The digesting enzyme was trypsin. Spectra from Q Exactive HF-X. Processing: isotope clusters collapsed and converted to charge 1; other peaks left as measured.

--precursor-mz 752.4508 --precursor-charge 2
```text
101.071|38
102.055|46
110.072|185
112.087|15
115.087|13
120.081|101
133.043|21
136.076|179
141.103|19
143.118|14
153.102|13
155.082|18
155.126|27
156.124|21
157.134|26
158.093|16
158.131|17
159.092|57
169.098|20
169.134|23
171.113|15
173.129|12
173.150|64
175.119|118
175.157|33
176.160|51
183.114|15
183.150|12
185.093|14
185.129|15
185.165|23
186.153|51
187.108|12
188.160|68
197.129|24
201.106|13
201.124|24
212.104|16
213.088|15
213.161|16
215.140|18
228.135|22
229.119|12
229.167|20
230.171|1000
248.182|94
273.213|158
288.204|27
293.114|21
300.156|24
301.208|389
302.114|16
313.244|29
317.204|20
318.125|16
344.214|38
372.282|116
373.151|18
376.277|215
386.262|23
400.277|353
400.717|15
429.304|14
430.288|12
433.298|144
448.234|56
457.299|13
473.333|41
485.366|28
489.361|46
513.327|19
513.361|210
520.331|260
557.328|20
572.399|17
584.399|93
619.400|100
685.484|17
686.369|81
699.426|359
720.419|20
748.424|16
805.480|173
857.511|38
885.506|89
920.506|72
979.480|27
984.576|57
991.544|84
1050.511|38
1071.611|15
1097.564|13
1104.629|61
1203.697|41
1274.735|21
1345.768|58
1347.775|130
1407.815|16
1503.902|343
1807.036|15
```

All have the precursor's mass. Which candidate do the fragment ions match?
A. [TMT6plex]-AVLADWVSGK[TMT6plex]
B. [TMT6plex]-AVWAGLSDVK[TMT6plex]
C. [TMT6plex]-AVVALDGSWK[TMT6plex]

A fits best. Totals of matched b and y ions: 17 for A, 5 for B and 5 for C.

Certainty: 99%
What each peak is:
- 230.171: whole tag
- 301.208: b1
- 699.426: b5
- 400.277: b2
- 1503.902: parent
- 520.331: y3
- 376.277: y1
- 513.361: b3
- 805.480: y5
- 273.213: a1
- 433.298: y2
- 372.282: a2
- 619.400: y4
- 584.399: b4
- 885.506: b6
- 991.544: y7
- 920.506: y6
- 1104.629: y8
- 984.576: b7
- 159.092: W immonium
- 1203.697: y9
- 857.511: a6
- 485.366: a3
- 157.134: internal LA-CO
- 300.156: internal LAD
- 185.165: internal VL-CO
- 169.098: internal VS-H2O
- 373.151: internal ADW
- 302.114: internal DW
- 213.161: internal VL
- 1071.611: b8
- 185.129: internal LA
- 187.108: internal VS